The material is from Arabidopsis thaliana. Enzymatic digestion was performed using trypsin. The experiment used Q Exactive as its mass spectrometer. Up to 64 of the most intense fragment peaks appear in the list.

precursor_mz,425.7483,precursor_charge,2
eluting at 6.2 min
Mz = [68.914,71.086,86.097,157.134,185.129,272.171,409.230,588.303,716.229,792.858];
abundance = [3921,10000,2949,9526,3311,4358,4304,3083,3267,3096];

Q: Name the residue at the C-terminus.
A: That is arginine (R).

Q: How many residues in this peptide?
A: 7 residues in total.

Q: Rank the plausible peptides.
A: ALEKHPR
Certainty: 98%
Next best: none in contention

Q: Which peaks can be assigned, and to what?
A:
mz,ion
86.097,L/I immonium
157.134,a2
185.129,b2
272.171,y2
409.230,y3

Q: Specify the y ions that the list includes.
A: y2 and y3.

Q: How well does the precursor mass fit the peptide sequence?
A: Calc. m/z 425.7483, error 0.0 ppm.

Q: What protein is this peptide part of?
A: Mitochondrial outer membrane protein porin 2 (VDAC2, Q9FJX3), residues 261 to 267 (shared; other genes: 2).